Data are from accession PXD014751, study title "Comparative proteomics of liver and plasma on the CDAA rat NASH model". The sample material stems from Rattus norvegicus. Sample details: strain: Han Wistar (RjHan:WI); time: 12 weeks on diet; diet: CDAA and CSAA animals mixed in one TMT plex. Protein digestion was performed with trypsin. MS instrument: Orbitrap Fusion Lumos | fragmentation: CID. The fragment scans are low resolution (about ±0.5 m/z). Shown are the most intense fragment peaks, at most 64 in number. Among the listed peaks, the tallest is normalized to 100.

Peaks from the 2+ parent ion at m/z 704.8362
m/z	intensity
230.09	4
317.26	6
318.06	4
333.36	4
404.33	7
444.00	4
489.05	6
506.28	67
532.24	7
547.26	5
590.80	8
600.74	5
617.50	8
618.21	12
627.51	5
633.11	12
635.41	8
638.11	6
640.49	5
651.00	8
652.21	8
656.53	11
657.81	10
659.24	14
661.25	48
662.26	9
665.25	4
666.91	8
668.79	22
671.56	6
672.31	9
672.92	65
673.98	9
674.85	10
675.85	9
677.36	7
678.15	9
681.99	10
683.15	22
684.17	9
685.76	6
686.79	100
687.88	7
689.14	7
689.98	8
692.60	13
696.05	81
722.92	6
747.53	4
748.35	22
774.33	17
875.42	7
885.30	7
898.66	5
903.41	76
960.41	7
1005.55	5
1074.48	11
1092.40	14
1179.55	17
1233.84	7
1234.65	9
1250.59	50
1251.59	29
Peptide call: [TMT6plex]-SSQELEGNC[Carbamidomethyl]R [very high]
Modifications: a TMT 6/10/11-plex tag on the N-terminus and carbamidomethylation on C9 | Formula: C52[13C]4H94N17[15N]O22S | Calculated monoisotopic mass: 1407.6615 Da | Mass error: -2.6 ppm | Intensity explained: 41% | Source protein: Integrin beta (Itgb2, A0A9K3Y824) | Protein positions: 489-498 | Species: Rattus norvegicus | Neutral mass: 1407.658 Da | Order not fixed by the main ion series: none
Ions assigned:
317.26  b1
404.33  b2
489.05  y4-NH3
506.28  y4
532.24  b3
618.21  y5-NH3
661.25  b4
662.26  b4+i
696.05  parent-H2O²⁺
748.35  y6
774.33  b5
875.42  a6
903.41  b6
960.41  b7
1005.55  y8
1074.48  b8
1092.40  y9
1234.65  b9